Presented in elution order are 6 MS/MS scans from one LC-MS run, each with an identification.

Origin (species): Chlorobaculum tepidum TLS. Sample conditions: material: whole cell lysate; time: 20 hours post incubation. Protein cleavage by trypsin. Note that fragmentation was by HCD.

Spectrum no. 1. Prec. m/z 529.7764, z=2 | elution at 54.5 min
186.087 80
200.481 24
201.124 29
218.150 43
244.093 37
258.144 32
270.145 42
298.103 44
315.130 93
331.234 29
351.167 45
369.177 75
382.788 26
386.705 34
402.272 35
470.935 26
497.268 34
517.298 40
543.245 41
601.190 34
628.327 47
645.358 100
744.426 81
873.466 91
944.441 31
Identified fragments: 218.150 y2, 331.234 y3, 402.272 y4, 517.298 y5, 645.358 y6, 744.426 y7, 873.466 y8, 186.087 b2, 315.130 b3, 201.124 y2-NH3, 628.327 y6-NH3, 298.103 b3-NH3, 244.093 int. NE
Candidate peptides:
1. ANEVQDAIAK (0.99)
PTMs: none
Formula: C44H75N13O17
Matched intensity: 63%
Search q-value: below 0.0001

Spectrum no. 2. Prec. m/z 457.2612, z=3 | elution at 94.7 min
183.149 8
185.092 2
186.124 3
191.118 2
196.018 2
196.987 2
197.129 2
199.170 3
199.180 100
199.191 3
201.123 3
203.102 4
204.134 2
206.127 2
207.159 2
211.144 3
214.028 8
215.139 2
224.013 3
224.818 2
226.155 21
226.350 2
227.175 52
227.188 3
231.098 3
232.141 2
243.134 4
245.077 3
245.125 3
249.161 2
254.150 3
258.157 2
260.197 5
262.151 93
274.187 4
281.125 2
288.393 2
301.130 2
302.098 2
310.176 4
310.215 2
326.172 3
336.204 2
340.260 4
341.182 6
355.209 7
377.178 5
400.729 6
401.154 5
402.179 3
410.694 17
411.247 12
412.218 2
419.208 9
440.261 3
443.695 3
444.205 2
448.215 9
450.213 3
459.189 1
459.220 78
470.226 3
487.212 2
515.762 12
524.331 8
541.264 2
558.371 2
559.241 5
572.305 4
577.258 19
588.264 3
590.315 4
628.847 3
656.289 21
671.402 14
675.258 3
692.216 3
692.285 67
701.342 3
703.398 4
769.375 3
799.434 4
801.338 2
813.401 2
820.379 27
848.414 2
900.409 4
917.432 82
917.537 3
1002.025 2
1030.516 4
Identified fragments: 262.151 y2, 377.178 y3, 448.215 y4, 577.258 y5, 692.285 y6, 820.379 y7, 410.694 y7 2+, 917.432 y8, 459.220 y8 2+, 1030.516 y9, 515.762 y9 2+, 572.305 y10 2+, 628.847 y11 2+, 227.175 b2, 340.260 b3, 245.125 y2-NH3, 675.258 y6-NH3, 402.179 y7-NH3 2+, 900.409 y8-NH3, 450.213 y8-H2O 2+, 199.180 a2, 183.149 int. LP-CO, 211.144 int. LP, 226.155 int. PK, 245.077 int. DE, 341.182 int. PKD, 470.226 int. PKDE, 541.264 int. PKDEA, 656.289 int. PKDEAD
Candidate peptides:
1. ILLLPKDEADSR (0.99)
PTMs: none
Formula: C60H104N16O20
Matched intensity: 76%
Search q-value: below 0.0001
Probable co-eluting peptide: TGKDEGIFLHVR (3+), giving 274.187 y2, 411.247 y3, 524.331 y4, 588.264 b6, 671.402 y5, 701.342 b7, 848.414 b8

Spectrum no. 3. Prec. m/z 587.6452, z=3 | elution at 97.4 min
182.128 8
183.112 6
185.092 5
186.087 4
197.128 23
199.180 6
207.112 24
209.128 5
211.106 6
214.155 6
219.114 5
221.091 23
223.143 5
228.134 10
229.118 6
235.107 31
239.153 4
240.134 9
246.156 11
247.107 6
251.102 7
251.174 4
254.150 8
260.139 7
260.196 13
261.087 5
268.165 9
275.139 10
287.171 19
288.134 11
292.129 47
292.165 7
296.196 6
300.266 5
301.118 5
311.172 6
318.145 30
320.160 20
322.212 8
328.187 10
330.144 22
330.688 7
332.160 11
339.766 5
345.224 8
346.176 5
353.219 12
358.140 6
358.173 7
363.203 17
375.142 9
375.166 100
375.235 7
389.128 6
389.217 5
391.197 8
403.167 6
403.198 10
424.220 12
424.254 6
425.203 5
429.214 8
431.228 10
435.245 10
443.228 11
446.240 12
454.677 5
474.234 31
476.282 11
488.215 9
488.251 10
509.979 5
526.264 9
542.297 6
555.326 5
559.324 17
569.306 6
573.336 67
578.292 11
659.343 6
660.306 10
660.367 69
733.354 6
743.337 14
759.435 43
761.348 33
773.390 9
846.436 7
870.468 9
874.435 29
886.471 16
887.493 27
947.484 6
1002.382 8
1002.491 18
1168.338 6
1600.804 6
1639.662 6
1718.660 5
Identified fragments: 375.235 y3, 476.282 y4, 573.336 y5, 287.171 y5 2+, 660.367 y6, 330.688 y6 2+, 759.435 y7, 887.493 y8, 660.306 b6, 761.348 b7, 874.435 b8, 1002.491 b9, 555.326 y5-H2O, 870.468 y8-NH3, 435.245 y8-H2O 2+, 207.112 b4-NH3 2+, 743.337 b7-H2O, 733.354 a7, 846.436 a8, 389.128 int. GDDT
Candidate peptides:
1. KIMGDDTIQVSPTTVR (0.99)
PTMs: none
Formula: C74H129N21O26S
Matched intensity: 33%
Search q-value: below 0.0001

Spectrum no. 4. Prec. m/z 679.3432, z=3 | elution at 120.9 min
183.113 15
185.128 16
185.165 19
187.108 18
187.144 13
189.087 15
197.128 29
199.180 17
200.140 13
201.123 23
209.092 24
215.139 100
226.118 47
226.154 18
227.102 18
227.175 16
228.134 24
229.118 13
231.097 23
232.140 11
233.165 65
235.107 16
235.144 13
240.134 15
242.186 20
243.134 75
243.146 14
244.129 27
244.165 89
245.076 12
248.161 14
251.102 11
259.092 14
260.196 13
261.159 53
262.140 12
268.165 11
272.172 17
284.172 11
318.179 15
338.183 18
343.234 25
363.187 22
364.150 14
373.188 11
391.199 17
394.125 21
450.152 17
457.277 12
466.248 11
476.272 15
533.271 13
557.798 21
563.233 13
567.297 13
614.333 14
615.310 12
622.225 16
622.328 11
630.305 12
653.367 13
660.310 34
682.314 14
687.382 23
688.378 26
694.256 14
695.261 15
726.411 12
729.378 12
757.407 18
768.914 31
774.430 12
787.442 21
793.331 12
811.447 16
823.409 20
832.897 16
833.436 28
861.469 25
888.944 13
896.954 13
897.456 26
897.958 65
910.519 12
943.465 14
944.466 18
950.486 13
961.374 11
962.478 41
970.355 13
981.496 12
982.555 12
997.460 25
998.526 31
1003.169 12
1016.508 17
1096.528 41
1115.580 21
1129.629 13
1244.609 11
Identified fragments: 262.140 y2, 363.187 y3, 476.272 y4, 774.430 y7, 861.469 y8, 998.526 y9, 823.409 y15 2+, 896.954 y16 2+, 244.129 b2, 391.199 b3, 757.407 y7-NH3, 981.496 y9-NH3, 226.118 b2-H2O, 227.102 b2-NH3, 373.188 b3-H2O, 897.456 y16 2+ isotope
Candidate peptides:
1. DKFSEFGQVHSANIITDK (0.90)
PTMs: none
Formula: C90H138N24O30
Matched intensity: 16%
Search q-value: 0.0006

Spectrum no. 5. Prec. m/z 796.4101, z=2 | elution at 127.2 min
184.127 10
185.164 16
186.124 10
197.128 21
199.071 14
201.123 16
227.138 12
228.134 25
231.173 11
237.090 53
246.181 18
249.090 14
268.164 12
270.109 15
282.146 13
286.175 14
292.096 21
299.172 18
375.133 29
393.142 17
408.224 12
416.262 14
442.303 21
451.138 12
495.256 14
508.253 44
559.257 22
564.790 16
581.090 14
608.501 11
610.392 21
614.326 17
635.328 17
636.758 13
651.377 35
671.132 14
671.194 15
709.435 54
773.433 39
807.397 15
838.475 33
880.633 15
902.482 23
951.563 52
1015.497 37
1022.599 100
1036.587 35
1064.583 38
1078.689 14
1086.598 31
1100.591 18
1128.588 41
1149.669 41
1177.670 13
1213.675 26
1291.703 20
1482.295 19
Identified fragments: 416.262 y4, 773.433 y7, 902.482 y8, 1086.598 y10, 292.096 b3, 393.142 b4, 709.435 y7-CH4SO, 838.475 y8-CH4SO, 951.563 y9-CH4SO, 1022.599 y10-CH4SO, 375.133 b4-H2O, 559.257 b6-H2O
Candidate peptides:
1. SGM(+15.99)TLAIEPM(+15.99)IALGR (0.90)
PTMs: oxidation on M3 and oxidation on M10
Formula: C67H118N18O22S2
Matched intensity: 33%
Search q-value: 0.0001

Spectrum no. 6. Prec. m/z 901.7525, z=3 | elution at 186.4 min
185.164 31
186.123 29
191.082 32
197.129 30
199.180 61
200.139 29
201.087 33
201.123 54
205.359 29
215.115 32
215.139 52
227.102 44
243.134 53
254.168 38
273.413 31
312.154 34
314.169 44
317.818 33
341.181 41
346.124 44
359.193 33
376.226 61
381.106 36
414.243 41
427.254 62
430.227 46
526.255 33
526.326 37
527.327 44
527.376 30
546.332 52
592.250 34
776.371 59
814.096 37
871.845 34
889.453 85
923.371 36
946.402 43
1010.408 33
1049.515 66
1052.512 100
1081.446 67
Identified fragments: 923.371 y8, 1010.408 y9, 1081.446 y10, 592.250 b5, 776.371 b7, 889.453 b8, 1052.512 b9, 359.193 y3-CH4SO, 430.227 y4-CH4SO, 314.169 int. EAL
Candidate peptides:
1. GSHFYLALYWAEALASQDADAEM(+15.99)K (0.90)
PTMs: oxidation on M23
Formula: C122H175N29O39S
Matched intensity: 29%
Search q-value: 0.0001